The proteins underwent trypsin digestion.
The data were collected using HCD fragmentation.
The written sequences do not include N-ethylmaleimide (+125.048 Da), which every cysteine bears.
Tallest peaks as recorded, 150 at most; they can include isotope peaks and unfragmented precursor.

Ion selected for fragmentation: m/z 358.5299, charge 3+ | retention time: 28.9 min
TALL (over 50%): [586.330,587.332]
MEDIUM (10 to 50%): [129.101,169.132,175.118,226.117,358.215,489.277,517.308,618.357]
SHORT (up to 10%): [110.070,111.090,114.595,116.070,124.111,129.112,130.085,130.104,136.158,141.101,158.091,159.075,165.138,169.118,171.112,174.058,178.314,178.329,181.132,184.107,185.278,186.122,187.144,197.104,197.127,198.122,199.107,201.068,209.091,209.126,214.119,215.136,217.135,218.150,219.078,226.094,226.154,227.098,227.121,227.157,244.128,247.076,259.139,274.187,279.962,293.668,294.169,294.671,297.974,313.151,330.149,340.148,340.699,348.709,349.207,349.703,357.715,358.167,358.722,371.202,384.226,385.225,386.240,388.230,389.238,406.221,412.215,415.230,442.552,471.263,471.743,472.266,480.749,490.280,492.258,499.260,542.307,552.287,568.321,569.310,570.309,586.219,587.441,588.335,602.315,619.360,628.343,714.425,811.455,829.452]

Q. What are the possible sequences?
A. LMDKPTNVR
Confidence: secure
Close rivals: none found

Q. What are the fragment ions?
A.
175.118,y1+
274.187,y2+
388.230,y3+
489.277,y4+
586.330,y5+
293.668,y5++
714.425,y6+
829.452,y7+
415.230,y7++
480.749,y8++
158.091,y1-NH3+
371.202,y3-NH3+
471.263,y4-H2O+
568.321,y5-H2O+
348.709,y6-H2O++
349.207,y6-NH3++
406.221,y7-H2O++
471.743,y8-H2O++
217.135,a2+
171.112,PT-CO internal
186.122,NV-CO internal
199.107,PT internal
214.119,NV internal
219.078,MD-CO internal
226.154,KP internal
244.128,DK internal
247.076,MD internal
313.151,PTN internal
129.112,R immonium
490.280,y4+ 13C
587.332,y5+ 13C
588.335,y5+ 13C2